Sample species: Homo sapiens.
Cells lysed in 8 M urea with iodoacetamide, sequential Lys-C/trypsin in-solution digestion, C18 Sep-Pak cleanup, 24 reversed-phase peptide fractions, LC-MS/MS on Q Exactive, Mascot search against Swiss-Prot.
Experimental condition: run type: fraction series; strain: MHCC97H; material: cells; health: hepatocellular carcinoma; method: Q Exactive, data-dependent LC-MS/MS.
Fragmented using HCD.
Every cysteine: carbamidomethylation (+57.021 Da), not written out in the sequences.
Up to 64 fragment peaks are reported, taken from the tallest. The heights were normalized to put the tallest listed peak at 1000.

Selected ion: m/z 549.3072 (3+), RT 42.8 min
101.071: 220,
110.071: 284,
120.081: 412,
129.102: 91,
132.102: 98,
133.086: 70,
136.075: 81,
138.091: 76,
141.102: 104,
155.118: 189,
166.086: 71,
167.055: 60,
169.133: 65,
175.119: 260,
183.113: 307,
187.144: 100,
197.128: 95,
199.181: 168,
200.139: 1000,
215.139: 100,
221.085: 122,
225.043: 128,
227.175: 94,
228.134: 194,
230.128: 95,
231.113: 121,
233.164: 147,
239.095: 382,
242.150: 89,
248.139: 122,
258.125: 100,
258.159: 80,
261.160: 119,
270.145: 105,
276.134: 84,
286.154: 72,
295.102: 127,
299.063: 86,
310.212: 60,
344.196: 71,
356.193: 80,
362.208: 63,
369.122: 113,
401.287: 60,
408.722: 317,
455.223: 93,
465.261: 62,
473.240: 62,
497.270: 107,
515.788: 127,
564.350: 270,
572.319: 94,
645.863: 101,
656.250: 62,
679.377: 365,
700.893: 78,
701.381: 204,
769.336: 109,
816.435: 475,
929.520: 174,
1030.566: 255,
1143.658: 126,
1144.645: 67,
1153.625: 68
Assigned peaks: 175.12 is y1 | 401.29 is y3 | 564.35 is y4 | 679.38 is y5 | 816.44 is y6 | 408.72 is y6++ | 929.52 is y7 | 465.26 is y7++ | 1030.57 is y8 | 515.79 is y8++ | 1143.66 is y9 | 645.86 is y10++ | 228.13 is b2 | 356.19 is b3 | 700.89 is y11-H2O++ | 701.38 is y11-NH3++ | 200.14 is a2 | 187.14 is LT-CO internal | 197.13 is LT-H2O internal | 199.18 is LL-CO internal | 215.14 is LT internal | 227.18 is LL internal | 233.16 is FL-CO internal | 242.15 is LQ internal | 248.14 is QF-CO internal | 261.16 is FL internal | 276.13 is QF internal | 344.20 is FLT-H2O internal | 362.21 is FLT internal | 101.07 is imm(Q) | 110.07 is imm(H) | 120.08 is imm(F) | 136.08 is imm(Y)
Peptide call: NLQFLTLHDYLLR
Confidence in the match: very high, 99%
Intensity explained: 65% | Bonds covered: 10 of 12 | From protein: RNA helicase aquarius (AQR, O60306) | Residues: 456-468 | Species: Homo sapiens | Precursor neutral mass: 1644.900 Da | Residues whose order the peaks leave open: N1-L2